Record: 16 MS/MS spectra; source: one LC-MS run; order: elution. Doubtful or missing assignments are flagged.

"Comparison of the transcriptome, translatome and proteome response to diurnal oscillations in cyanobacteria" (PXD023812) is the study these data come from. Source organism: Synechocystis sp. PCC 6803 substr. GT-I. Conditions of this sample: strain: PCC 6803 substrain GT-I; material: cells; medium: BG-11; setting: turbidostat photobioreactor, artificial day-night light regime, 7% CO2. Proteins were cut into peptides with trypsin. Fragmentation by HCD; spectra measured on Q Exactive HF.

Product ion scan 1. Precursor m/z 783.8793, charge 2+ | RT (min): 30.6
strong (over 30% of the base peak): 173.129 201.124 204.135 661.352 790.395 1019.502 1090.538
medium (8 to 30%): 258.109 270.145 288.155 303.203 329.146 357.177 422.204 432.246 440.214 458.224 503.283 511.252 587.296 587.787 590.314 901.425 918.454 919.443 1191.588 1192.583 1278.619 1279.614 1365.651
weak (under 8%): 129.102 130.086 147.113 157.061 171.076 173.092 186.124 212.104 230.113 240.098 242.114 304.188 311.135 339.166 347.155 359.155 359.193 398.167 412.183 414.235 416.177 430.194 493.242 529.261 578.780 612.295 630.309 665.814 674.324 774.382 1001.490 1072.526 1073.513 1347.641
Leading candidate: SLSSTATQEASAEVGK as its M+1 isotope, probability 90%
Calculated mass: 1564.7580 Da
Observed mass: 1565.744 Da (M+1 peak)
Annotation: 173.13 = a2 | 201.12 = b2 | 1019.50 = y10 | 204.14 = y2 | 1090.54 = y11 | 790.40 = y8 | 661.35 = y7 | 303.20 = y3 | 590.31 = y6 | 288.16 = b3 | 1365.65 = y14 | 1192.58 = y12 isotope | 918.45 = y9 | 1279.61 = y13 isotope | 1191.59 = y12 | 432.25 = y4 | 258.11 = int. QE | 357.18 = b4-H2O | 1278.62 = y13 | 458.22 = b5-H2O | 270.15 = b3-H2O | 503.28 = y5 | 901.43 = y9-NH3 | 587.79 = y12-NH3^2+ | 329.15 = int. QEA | 587.30 = y12-H2O^2+ | 240.10 = int. QE-H2O | 147.11 = y1 | 529.26 = b6-H2O | 129.10 = y1-H2O | 674.32 = y14-H2O^2+ | 1073.51 = y11-NH3 | 186.12 = y2-H2O | 430.19 = int. ATQE | 230.11 = int. TQ | 347.16 = int. SSTA | 630.31 = b7-H2O | 414.24 = y4-H2O | 311.14 = int. QEA-H2O | 359.16 = int. TQE | 1001.49 = y10-H2O | 416.18 = int. QEAS | 130.09 = y1-NH3 | 1072.53 = y11-H2O | 212.10 = int. TQ-H2O | 173.09 = int. TA | 1347.64 = y14-H2O | 774.38 = parent-H2O^2+

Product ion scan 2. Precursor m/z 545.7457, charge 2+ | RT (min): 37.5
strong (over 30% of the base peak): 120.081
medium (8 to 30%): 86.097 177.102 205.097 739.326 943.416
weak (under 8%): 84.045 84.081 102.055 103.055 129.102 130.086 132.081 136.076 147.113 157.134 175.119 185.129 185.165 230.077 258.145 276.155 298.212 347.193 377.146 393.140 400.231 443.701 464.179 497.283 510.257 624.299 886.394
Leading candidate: FGFN(+0.98)NYAEK, probability 98%
Calculated mass: 1089.4767 Da
Precursor mass error: +0.1 ppm
Observed mass: 1089.477 Da
Annotation: 120.08 = imm. F | 739.33 = y6 | 205.10 = b2 | 177.10 = a2 | 943.42 = y8 | 886.39 = y7 | 624.30 = y5 | 347.19 = y3 | 147.11 = y1 | 510.26 = y4 | 443.70 = y7^2+ | 276.16 = y2 | 136.08 = imm. Y | 230.08 = int. N(+0.98)N | 129.10 = y1-H2O | 258.15 = y2-H2O | 130.09 = y1-NH3 | 464.18 = int. N(+0.98)NYA | 393.14 = int. N(+0.98)NY | 377.15 = int. FN(+0.98)N | 84.05 = imm. E-H2O | 84.08 = imm. K-NH3 | 102.06 = imm. E

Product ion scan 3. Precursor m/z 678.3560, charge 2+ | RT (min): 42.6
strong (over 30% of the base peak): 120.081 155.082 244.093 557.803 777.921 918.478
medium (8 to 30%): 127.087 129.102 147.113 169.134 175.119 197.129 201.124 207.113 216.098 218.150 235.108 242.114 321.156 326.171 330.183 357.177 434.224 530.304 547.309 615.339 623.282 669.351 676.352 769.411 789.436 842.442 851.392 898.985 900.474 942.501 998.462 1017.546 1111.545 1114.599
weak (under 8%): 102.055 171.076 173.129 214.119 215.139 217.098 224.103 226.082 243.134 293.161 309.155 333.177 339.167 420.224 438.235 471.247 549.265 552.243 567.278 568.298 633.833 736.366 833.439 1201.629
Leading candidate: (+26.02)-AGSPVEIELTDAK, probability 85%; or none of these, probability 15%
Calculated mass: 1354.6980 Da
Precursor mass error: -0.4 ppm
Observed mass: 1354.697 Da
Annotation: 918.48 = y8 | 155.08 = b2 | 557.80 = y10^2+ | 169.13 = int. PV-CO | 1114.60 = y10 | 789.44 = y7 | 1017.55 = y9 | 218.15 = y2 | 197.13 = int. PV | 242.11 = b3 | 676.35 = y6 | 326.17 = int. PVE | 321.16 = b4-H2O | 129.10 = y1-H2O | 547.31 = y5 | 201.12 = y2-NH3 | 434.22 = y4 | 669.35 = parent-H2O^2+ | 127.09 = a2 | 147.11 = y1 | 900.47 = y8-H2O | 243.13 = int. EI | 215.14 = int. LT | 224.10 = b3-H2O | 333.18 = y3 | 438.24 = b5 | 567.28 = b6 | 549.27 = b6-H2O | 214.12 = a3 | 339.17 = b4 | 1201.63 = y11 | 471.25 = int. VEIE | 102.06 = imm. E | 420.22 = b5-H2O | 568.30 = int. PVEIE

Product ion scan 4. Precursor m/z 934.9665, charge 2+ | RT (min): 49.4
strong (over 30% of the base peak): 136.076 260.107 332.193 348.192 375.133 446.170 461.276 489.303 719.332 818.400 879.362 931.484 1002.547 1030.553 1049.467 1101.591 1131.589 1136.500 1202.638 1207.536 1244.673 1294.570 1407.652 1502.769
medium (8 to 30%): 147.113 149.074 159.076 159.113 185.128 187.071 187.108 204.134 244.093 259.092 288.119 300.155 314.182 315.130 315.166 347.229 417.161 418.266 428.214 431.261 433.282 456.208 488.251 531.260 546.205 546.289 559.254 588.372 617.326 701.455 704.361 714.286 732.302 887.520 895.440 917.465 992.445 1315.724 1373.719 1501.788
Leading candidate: LAYLLSASGLC(+57.02)PSSSEGR as its M+1 isotope, probability 99%
Calculated mass: 1866.9146 Da
Observed mass: 1867.918 Da (M+1 peak)
Annotation: 1294.57 = y13 | 1131.59 = b11-H2O | 1136.50 = y11 | 348.19 = b3 | 719.33 = y7 | 1049.47 = y10 | 136.08 = imm. Y | 1407.65 = y14 | 879.36 = y8 | 1207.54 = y12 | 461.28 = b4 | 433.28 = a4 | 992.45 = y9 | 185.13 = b2

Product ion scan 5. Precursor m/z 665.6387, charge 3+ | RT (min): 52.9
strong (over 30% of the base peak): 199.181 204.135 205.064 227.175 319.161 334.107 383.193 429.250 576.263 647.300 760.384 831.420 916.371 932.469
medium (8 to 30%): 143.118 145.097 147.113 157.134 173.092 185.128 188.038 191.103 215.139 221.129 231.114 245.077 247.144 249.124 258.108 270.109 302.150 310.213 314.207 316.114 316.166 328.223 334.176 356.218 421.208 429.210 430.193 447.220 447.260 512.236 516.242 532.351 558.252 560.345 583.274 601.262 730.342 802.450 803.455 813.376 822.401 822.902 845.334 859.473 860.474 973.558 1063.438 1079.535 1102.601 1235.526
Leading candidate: GM(+15.99)EPGIDEAFTALAEQN(+0.98)GK, probability 99%
Calculated mass: 1993.8939 Da
Precursor mass error: +0.2 ppm
Observed mass: 1993.894 Da
Annotation: 647.30 = y6 | 760.38 = y7 | 831.42 = y8 | 205.06 = b2 | 932.47 = y9 | 319.16 = y3 | 576.26 = y5 | 334.11 = b3 | 916.37 = b9 | 204.14 = y2 | 383.19 = int. PGID | 447.22 = y4 | 270.11 = b3-CH4SO | 601.26 = b6 | 249.12 = int. FT | 430.19 = y4-NH3 | 221.13 = int. FT-CO | 845.33 = b8 | 1079.54 = y10 | 231.11 = int. FT-H2O | 558.25 = y5-H2O | 583.27 = int. PGIDEA | 512.24 = int. PGIDE | 173.09 = int. TA | 245.08 = int. DE | 1063.44 = b10 | 1235.53 = b12 | 185.13 = int. AL | 157.13 = int. AL-CO | 258.11 = int. EQ | 822.90 = y16-H2O^2+ isotope | 316.11 = int. DEA | 429.21 = y4-H2O | 145.10 = int. TA-CO | 147.11 = y1 | 822.40 = y16-H2O^2+

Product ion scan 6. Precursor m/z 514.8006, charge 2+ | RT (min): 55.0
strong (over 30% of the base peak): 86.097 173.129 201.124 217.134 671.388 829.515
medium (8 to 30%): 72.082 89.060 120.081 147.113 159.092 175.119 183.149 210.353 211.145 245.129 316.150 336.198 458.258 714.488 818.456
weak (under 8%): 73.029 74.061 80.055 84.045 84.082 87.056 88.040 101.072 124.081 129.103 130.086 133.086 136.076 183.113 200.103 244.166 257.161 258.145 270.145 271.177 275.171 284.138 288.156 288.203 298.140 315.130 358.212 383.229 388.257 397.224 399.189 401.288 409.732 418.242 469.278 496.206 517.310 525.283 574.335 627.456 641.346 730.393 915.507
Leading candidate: LPFPWLQK, probability 99%
Calculated mass: 1027.5855 Da
Precursor mass error: +1.1 ppm
Observed mass: 1027.587 Da
Annotation: 86.10 = imm. L/I | 671.39 = y5 | 217.13 = int. PF-CO | 245.13 = int. PF | 183.15 = a2 | 211.15 = b2 | 458.26 = y7^2+ | 120.08 = imm. F | 818.46 = y6 | 159.09 = imm. W | 336.20 = y5^2+ | 147.11 = y1 | 129.10 = y1-H2O | 275.17 = y2 | 388.26 = y3 | 397.22 = int. PWL | 915.51 = y7 | 284.14 = int. PW | 574.34 = y4 | 409.73 = y6^2+ | 130.09 = y1-NH3 | 358.21 = b3 | 258.15 = y2-NH3 | 641.35 = b5 | 84.05 = imm. Q-NH3 | 101.07 = imm. Q | 84.08 = imm. K-NH3 | 525.28 = int. PWLQ | 257.16 = y2-H2O

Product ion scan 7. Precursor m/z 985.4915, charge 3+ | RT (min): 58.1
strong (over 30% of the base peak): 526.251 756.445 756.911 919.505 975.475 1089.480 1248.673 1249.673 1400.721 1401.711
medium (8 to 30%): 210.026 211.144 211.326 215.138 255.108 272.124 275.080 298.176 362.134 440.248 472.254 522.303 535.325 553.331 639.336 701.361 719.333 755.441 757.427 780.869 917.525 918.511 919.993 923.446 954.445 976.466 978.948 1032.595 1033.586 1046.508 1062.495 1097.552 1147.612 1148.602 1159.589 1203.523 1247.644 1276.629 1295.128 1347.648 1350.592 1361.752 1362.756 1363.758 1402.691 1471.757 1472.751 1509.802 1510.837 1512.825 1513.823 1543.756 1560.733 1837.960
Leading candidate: VVSTVNPTAPMPVTPIFNPTGN(+0.98)DSVENR, probability 55%; or none of these, probability 45%
Observed mass: 2953.453 Da
Annotation: 1089.48 = y10 | 1560.73 = y14 | 1203.52 = y11 | 1350.59 = y12 | 719.33 = y6 | 780.87 = y14^2+

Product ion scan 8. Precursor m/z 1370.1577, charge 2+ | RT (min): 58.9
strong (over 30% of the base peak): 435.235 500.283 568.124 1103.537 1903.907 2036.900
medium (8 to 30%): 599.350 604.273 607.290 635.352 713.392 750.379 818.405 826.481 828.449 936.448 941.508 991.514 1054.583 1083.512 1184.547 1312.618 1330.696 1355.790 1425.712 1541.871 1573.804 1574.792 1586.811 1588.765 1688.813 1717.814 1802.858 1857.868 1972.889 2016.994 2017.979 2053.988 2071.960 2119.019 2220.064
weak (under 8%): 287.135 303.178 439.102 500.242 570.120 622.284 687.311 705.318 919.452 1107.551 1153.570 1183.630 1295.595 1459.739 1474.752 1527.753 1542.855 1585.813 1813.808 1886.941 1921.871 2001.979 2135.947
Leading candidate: TGQSFTTITNN(+0.98)NEFELDINVPVER, probability 60%; or TGQSFTTITNNN(+0.98)EFELDINVPVER, probability 35%
Positional isomers that this scan does not fully resolve.
Observed mass: 2738.301 Da
Annotation, taking the likeliest candidate: 500.28 = y4 | 1903.91 = y16 | 1688.81 = y14 | 1802.86 = y15 | 713.39 = y6 | 826.48 = y7 | 1573.80 = y13 | 941.51 = y8 | 818.41 = b8-H2O | 599.35 = y5 | 1054.58 = y9 | 1330.70 = y11 | 604.27 = b6-H2O | 2016.99 = y17 | 287.14 = b3 | 622.28 = b6 | 1459.74 = y12 | 1183.63 = y10 | 919.45 = b9-H2O | 705.32 = b7-H2O

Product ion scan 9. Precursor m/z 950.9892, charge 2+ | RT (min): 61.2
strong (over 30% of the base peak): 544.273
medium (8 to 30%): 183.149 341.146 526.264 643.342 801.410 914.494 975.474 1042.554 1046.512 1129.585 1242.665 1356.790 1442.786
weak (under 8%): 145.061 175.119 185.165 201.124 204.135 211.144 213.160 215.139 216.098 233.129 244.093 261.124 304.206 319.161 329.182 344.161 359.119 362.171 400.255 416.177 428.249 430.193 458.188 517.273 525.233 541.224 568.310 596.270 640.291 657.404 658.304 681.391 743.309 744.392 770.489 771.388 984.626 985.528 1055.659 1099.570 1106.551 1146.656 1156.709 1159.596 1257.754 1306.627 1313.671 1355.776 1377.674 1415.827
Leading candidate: DAN(+0.98)GVSLLSGALGTVPGADGK as its M+1 isotope, probability 90%
Calculated mass: 1898.9585 Da
Observed mass: 1899.964 Da (M+1 peak)
Annotation: 544.27 = y6 | 1129.59 = y13 | 801.41 = y9 | 1242.67 = y14 | 1042.55 = y12 | 341.15 = int. PGAD | 526.26 = y6-H2O | 914.49 = y10 | 1442.79 = y16 | 643.34 = y7 | 329.18 = int. LSGA | 458.19 = b5 | 319.16 = y3 | 359.12 = b4 | 430.19 = y5-NH3 | 640.29 = b7-H2O | 658.30 = b7 | 204.14 = y2 | 744.39 = y8 | 771.39 = b8 | 244.09 = int. AN(+0.98)G | 201.12 = int. SL | 985.53 = y11 | 216.10 = int. SGA | 145.06 = int. SG | 1099.57 = b12

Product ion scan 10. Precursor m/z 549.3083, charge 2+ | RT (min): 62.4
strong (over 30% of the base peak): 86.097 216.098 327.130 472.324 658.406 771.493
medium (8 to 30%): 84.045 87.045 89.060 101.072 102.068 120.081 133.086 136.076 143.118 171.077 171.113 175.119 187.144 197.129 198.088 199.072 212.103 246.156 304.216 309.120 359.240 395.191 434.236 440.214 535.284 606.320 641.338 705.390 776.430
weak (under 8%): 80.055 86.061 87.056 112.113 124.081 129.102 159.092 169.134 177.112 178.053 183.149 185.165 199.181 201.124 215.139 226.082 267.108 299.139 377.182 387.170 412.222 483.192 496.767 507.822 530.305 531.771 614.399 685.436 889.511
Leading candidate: (+26.02)-DGQLWLLAR, probability 85%; or none of these, probability 15%
Calculated mass: 1096.6029 Da
Precursor mass error: -0.8 ppm
Observed mass: 1096.602 Da
Annotation: 86.10 = imm. L/I | 327.13 = b3 | 658.41 = y5 | 771.49 = y6 | 472.32 = y4 | 309.12 = b3-H2O | 175.12 = y1 | 359.24 = y3 | 199.07 = b2 | 246.16 = y2 | 440.21 = b4 | 101.07 = imm. Q | 171.08 = a2 | 84.05 = imm. Q-NH3 | 412.22 = a4 | 299.14 = a3 | 159.09 = imm. W

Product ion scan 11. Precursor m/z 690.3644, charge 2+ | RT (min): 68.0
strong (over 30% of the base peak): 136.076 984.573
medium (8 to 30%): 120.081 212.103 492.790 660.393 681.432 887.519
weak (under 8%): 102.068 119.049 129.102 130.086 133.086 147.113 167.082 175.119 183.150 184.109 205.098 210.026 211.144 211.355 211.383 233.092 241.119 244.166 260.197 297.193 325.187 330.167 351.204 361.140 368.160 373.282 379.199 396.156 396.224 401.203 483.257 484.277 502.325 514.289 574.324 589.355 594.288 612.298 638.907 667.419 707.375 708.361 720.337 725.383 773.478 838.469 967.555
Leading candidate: (+27.99)-GFYPNLASEIIK, probability 85%; or none of these, probability 15%
Calculated mass: 1378.7133 Da
Precursor mass error: +0.7 ppm
Observed mass: 1378.714 Da
Annotation: 136.08 = imm. Y | 984.57 = y9 | 492.79 = y9^2+ | 212.10 = int. PN | 660.39 = y6 | 887.52 = y8 | 120.08 = imm. F | 589.36 = y5 | 773.48 = y7 | 325.19 = int. PNL | 147.11 = y1 | 612.30 = int. PNLASE | 396.22 = int. PNLA | 260.20 = y2 | 130.09 = y1-NH3 | 484.28 = y9-NH3^2+ | 184.11 = int. PN-CO | 233.09 = b2 | 401.20 = int. LASE | 574.32 = y10^2+ | 205.10 = a2 | 129.10 = y1-H2O | 967.56 = y9-NH3 | 396.16 = b3 | 330.17 = int. SEI | 368.16 = a3 | 502.33 = y4 | 720.34 = b6 | 483.26 = int. PNLAS | 373.28 = y3

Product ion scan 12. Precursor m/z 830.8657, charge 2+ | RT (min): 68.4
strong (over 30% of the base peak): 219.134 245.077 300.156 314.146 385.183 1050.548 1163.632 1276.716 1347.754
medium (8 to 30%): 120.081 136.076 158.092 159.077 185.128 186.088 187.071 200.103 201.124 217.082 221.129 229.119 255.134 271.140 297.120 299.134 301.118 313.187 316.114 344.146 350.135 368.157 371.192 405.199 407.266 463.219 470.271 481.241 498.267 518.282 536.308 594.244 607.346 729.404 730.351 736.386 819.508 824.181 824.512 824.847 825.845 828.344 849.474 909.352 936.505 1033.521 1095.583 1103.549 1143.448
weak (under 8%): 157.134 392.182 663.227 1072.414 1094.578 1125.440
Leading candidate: DEAN(+0.98)SYLDYAIN(+0.98)ALS, probability 95%
Calculated mass: 1659.7152 Da
Precursor mass error: +1.0 ppm
Observed mass: 1659.717 Da
Annotation: 219.13 = y2 | 245.08 = b2 | 136.08 = imm. Y | 201.12 = y2-H2O | 518.28 = y5 | 217.08 = a2 | 316.11 = b3 | 1143.45 = b10 | 405.20 = y4 | 909.35 = b8 | 1125.44 = b10-H2O | 663.23 = b6-H2O | 1072.41 = b9

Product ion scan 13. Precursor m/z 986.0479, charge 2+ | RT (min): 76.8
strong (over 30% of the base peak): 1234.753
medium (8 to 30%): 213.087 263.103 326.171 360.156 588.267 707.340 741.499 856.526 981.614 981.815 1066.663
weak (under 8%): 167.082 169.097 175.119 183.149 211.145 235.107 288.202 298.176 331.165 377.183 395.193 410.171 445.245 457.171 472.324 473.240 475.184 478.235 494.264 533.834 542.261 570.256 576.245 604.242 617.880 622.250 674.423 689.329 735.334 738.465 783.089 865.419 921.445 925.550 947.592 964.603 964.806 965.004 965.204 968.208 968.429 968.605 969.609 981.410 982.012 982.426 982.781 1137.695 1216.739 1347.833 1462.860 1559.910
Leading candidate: FDFPDIPAPIN(+0.98)GLVAILR as its M+2 isotope, probability 85%; or none of these, probability 15%
Calculated mass: 1968.0720 Da
Observed mass: 1970.081 Da (M+2 peak)
Annotation: 1234.75 = y12 | 741.50 = y7 | 1066.66 = y10 | 213.09 = int. PD | 856.53 = y8 | 326.17 = int. PDI | 263.10 = b2 | 707.34 = a6 | 360.16 = int. DFP | 410.17 = b3 | 622.25 = b5 | 735.33 = b6 | 533.83 = y10^2+ | 473.24 = int. FPDI | 617.88 = y12^2+ | 1137.70 = y11 | 1559.91 = y15 | 604.24 = b5-H2O | 969.61 = y9 | 475.18 = int. DFPD | 169.10 = int. PA | 175.12 = y1 | 472.32 = y4 | 1462.86 = y14 | 674.42 = y13^2+ | 235.11 = a2 | 288.20 = y2 | 494.26 = int. PDIPA | 211.15 = int. IP | 183.15 = int. IP-CO | 1347.83 = y13

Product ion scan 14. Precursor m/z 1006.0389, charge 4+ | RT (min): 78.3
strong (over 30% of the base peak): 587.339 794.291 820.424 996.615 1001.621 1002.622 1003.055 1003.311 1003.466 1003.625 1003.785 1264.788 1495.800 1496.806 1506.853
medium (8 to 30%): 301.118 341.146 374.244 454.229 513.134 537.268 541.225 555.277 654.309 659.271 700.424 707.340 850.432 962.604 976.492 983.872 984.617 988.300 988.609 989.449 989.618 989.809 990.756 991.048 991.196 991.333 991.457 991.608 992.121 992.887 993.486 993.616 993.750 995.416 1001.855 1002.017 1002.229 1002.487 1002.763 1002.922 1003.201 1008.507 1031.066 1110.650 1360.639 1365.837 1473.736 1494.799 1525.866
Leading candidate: FGPYIEIPQGEEIITASIPQDLTPADLNPEQVAVLLK as its M+2 isotope, probability 60%; or none of these, probability 40%
Observed mass: 4020.126 Da (M+2 peak)
Annotation: 996.62 = y9 | 1506.85 = y14 | 820.42 = b7 | 1031.07 = y19^2+ | 1360.64 = b12 | 1473.74 = b13 | 707.34 = b6 | 1110.65 = y10

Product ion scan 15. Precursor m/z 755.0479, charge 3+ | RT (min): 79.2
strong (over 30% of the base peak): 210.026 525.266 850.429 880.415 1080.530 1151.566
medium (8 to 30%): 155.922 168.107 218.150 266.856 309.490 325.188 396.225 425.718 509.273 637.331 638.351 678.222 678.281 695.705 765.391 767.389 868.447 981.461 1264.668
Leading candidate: (+26.02)-QGLAEIETMIASLDQQYQAK, probability 90%
Calculated mass: 2262.1202 Da
Precursor mass error: +0.7 ppm
Observed mass: 2262.122 Da
Annotation: 1151.57 = y10 | 850.43 = b8-H2O | 525.27 = b5 | 880.42 = y7 | 1080.53 = y9 | 509.27 = y4 | 325.19 = b3 | 638.35 = b6 | 765.39 = y6 | 218.15 = y2 | 637.33 = y5 | 396.23 = b4 | 767.39 = b7 | 868.45 = b8 | 1264.67 = y11 | 981.46 = b9-H2O

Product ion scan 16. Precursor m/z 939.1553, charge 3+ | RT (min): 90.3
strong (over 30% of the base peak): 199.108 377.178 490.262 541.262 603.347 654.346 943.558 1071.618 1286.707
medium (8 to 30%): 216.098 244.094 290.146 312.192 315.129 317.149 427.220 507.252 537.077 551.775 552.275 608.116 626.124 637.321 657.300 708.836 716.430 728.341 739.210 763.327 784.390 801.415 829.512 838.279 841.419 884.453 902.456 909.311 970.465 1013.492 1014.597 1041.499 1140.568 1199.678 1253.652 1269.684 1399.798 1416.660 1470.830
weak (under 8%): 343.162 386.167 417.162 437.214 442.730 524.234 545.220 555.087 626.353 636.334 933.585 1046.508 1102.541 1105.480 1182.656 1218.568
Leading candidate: (+26.02)-TALDNLFTEADQAISQGANLIILSDR, probability 70%; or none of these, probability 30%
Observed mass: 2814.444 Da
Annotation: 1286.71 = y12 | 1071.62 = y10 | 654.35 = b6 | 603.35 = y5 | 490.26 = y4 | 541.26 = b5 | 943.56 = y8 | 377.18 = y3 | 199.11 = b2 | 716.43 = y6 | 1199.68 = y11 | 801.42 = b7 | 1399.80 = y13 | 1014.60 = y9 | 1416.66 = b13 | 1013.49 = b9-H2O | 427.22 = b4 | 637.32 = b6-NH3 | 902.46 = b8 | 1470.83 = y14 | 290.15 = y2 | 315.13 = int. ADQ | 884.45 = b8-H2O | 829.51 = y7 | 216.10 = int. SQ | 244.09 = int. DQ | 312.19 = b3 | 1269.68 = y12-NH3 | 784.39 = b7-NH3 | 1102.54 = b10 | 343.16 = int. LDN | 524.23 = b5-NH3 | 386.17 = int. ADQA | 1182.66 = y11-NH3 | 626.35 = a6 | 417.16 = int. TEAD | 636.33 = b6-H2O